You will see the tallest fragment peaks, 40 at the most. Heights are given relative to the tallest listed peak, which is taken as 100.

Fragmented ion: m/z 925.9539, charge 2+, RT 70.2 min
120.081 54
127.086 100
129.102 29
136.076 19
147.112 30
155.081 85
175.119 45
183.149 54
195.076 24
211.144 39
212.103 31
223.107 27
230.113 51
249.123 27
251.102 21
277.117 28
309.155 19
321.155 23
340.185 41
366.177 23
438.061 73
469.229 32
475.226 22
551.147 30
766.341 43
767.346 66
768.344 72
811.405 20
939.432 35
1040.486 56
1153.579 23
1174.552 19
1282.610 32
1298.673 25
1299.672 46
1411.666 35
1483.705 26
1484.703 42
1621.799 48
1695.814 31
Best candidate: TQPLEELTSFQEETAK [highly likely]
Modified residues: none
Formula: C80H127N19O31
Calculated mass: 1849.8945 Da
Matched intensity: 35%
Bonds covered: 7 of 15
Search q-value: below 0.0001
Species: Mus musculus
Observed mass: 1849.893 Da
Residues the ladder does not order: T1-Q2, P3-L4, S9-A15
Peak assignments: {"1040.486": "y(9)", "120.081": "imm F", "230.113": "b(2)", "1621.799": "y(14)", "340.185": "internal-PLE", "1411.666": "y(12)", "939.432": "y(8)", "1282.610": "y(11)", "469.229": "internal-PLEE", "212.103": "b(2)-H2O", "147.112": "y(1)", "129.102": "y(1)-H2O", "1153.579": "y(10)", "811.405": "b(7)", "309.155": "b(3)-H2O"}

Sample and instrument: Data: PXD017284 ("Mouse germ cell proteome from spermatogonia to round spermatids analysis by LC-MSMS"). Sample species: Mus musculus. The sample: material: male germ cells; time: round spermatids; fraction: fraction 1. Proteolysis: trypsin. Instrument = Q Exactive HF; fragmentation = HCD.